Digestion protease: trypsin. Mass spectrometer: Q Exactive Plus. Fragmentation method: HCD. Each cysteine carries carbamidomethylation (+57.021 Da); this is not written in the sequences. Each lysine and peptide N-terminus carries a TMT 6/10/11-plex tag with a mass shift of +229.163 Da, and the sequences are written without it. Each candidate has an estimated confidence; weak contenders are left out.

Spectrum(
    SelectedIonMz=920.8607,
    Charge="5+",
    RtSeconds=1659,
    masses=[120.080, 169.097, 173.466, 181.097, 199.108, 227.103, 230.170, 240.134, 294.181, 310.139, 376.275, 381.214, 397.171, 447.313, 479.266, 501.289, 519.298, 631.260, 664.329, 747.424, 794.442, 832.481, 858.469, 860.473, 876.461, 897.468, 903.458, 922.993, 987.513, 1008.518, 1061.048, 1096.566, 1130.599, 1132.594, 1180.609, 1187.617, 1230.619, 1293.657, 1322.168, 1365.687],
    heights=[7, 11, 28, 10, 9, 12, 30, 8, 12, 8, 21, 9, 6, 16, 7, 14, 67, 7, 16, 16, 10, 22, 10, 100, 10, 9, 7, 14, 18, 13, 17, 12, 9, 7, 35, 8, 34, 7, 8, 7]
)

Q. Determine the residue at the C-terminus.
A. Lysine, i.e. K.

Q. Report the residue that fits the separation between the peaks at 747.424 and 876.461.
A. The gap comes to 129.037. The residue that fits is glutamate (E), residue mass 129.043.

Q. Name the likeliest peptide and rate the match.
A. STTPPFPTESTDSPPVSGPEPAAFEEQKPQEEGNEAK - very strong, 99%

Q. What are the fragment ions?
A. 120.08 Imm-F, 169.10 internal PA, 181.10 internal TP-H2O, 199.11 internal TP, 227.10 internal PE, 230.17 intact tag, 240.13 internal PAA, 294.18 internal PPV, 376.28 y1, 381.21 internal SPPV, 397.17 internal DSPP, 447.31 y2, 501.29 b3-H2O, 519.30 b3, 631.26 internal PTESTD, 747.42 y5, 794.44 y10++, 832.48 a6, 858.47 y11++, 860.47 b6, 876.46 y6, 922.99 y12++, 987.51 y13++, 1008.52 y24+++, 1061.05 y14++, 1096.57 y15++, 1180.61 y17++, 1187.62 b9, 1230.62 y9, 1293.66 y19++, 1322.17 y20++, 1365.69 y21++